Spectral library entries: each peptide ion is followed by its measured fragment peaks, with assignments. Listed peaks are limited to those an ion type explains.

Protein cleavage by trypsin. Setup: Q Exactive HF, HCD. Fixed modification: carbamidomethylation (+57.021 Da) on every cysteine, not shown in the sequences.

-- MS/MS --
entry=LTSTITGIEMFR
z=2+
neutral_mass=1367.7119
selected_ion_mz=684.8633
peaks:
peak 853.423 I=1.000 (y7)
peak 1154.586 I=0.463 (y10)
peak 752.375 I=0.458 (y6)
peak 215.139 I=0.419 (b2)
peak 187.144 I=0.370 (a2)
peak 175.119 I=0.308 (y1)
peak 966.506 I=0.293 (y8)
peak 197.128 I=0.215 (b2-H2O)
peak 385.208 I=0.187 (b4-H2O)
peak 284.161 I=0.170 (b3-H2O)
peak 1067.555 I=0.152 (y9)
peak 453.225 I=0.141 (y3)
peak 582.269 I=0.139 (y4)
peak 243.134 I=0.130 (int IE)
peak 322.187 I=0.108 (y2)
peak 171.076 I=0.107 (int TS-H2O)
peak 305.160 I=0.098 (y2-NH3)
peak 1255.637 I=0.090 (y11)
peak 695.357 I=0.082 (y5)
peak 158.092 I=0.070 (y1-NH3)
peak 189.087 I=0.054 (int TS)
peak 401.204 I=0.053 (int TGIE)
peak 300.154 I=0.050 (int GIE)
peak 171.112 I=0.049 (int GI)
peak 836.404 I=0.048 (y7-NH3)
peak 161.092 I=0.042 (int TS-CO)
peak 403.221 I=0.040 (b4)
peak 272.161 I=0.036 (int ITG)
Est. probability: 99%

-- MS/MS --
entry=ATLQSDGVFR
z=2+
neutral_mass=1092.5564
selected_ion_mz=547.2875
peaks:
peak 680.336 I=1.000 (y6)
peak 478.277 I=0.756 (y4)
peak 808.393 I=0.643 (y7)
peak 175.119 I=0.470 (y1)
peak 791.370 I=0.354 (y7-NH3)
peak 921.480 I=0.325 (y8)
peak 268.166 I=0.238 (b3-H2O)
peak 187.144 I=0.225 (int TL-CO)
peak 173.092 I=0.224 (b2)
peak 593.307 I=0.208 (y5)
peak 242.150 I=0.192 (int LQ)
peak 322.187 I=0.175 (y2)
peak 395.696 I=0.167 (y7-H2O^2+)
peak 155.081 I=0.142 (b2-H2O)
peak 790.380 I=0.126 (y7-H2O)
peak 305.159 I=0.114 (y2-NH3)
peak 215.139 I=0.110 (int TL)
peak 158.092 I=0.108 (y1-NH3)
peak 197.128 I=0.070 (int TL-H2O)
Est. probability: 99%

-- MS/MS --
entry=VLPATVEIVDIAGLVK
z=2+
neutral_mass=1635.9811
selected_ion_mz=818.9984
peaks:
peak 270.145 I=1.000 (int PAT)
peak 185.164 I=0.744 (a2)
peak 600.409 I=0.532 (y6)
peak 715.433 I=0.512 (y7)
peak 213.159 I=0.487 (b2)
peak 927.583 I=0.467 (y9)
peak 252.133 I=0.455 (int PAT-H2O)
peak 1256.756 I=0.293 (y12)
peak 814.503 I=0.285 (y8)
peak 498.256 I=0.259 (int PATVE)
peak 416.286 I=0.257 (y4)
peak 1155.694 I=0.211 (y11)
peak 1327.786 I=0.192 (y13)
peak 1424.825 I=0.186 (y14)
peak 611.335 I=0.162 (int PATVEI)
peak 242.149 I=0.161 (int IAG)
peak 246.180 I=0.160 (y2)
peak 487.320 I=0.156 (y5)
Est. probability: 99%

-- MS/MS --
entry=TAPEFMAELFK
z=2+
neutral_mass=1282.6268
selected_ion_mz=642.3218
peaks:
peak 885.453 I=1.000 (y7)
peak 1014.494 I=0.564 (y8)
peak 294.181 I=0.507 (y2)
peak 374.171 I=0.501 (int PEF)
peak 738.382 I=0.354 (y6)
peak 607.345 I=0.350 (y5)
peak 705.292 I=0.301 (int PEFMAE)
peak 407.265 I=0.280 (y3)
peak 556.278 I=0.240 (y9^2+)
peak 173.092 I=0.216 (b2)
peak 332.127 I=0.209 (int MAE)
peak 479.196 I=0.206 (int EFMA)
peak 536.307 I=0.193 (y4)
peak 314.172 I=0.168 (int AEL)
peak 1111.548 I=0.164 (y9)
peak 445.210 I=0.135 (int APEF)
peak 505.211 I=0.100 (int PEFM)
peak 576.248 I=0.097 (int PEFMA)
peak 996.486 I=0.082 (y8-H2O)
peak 276.169 I=0.071 (y2-H2O)
peak 547.267 I=0.042 (y9-H2O^2+)
peak 350.153 I=0.041 (int FMA)
Est. probability: 99%

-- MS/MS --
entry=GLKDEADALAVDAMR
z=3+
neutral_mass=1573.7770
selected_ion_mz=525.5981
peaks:
peak 662.328 I=1.000 (y6)
peak 175.119 I=0.832 (y1)
peak 492.222 I=0.804 (y4)
peak 377.196 I=0.760 (y3)
peak 591.292 I=0.713 (y5)
peak 800.376 I=0.377 (b8)
peak 729.342 I=0.309 (b7)
peak 157.134 I=0.220 (int AL-CO)
peak 171.112 I=0.205 (b2)
peak 286.140 I=0.192 (int AVD)
peak 185.128 I=0.179 (int AL)
peak 158.092 I=0.169 (y1-NH3)
peak 775.417 I=0.161 (y7)
peak 159.076 I=0.133 (int AD-CO)
peak 357.176 I=0.126 (int AVDA)
peak 614.312 I=0.120 (b6)
peak 289.132 I=0.116 (y2-NH3)
peak 187.071 I=0.108 (int AD)
peak 187.108 I=0.101 (int VD-CO)
peak 475.196 I=0.093 (y4-NH3)
peak 215.103 I=0.087 (int VD)
Est. probability: 99%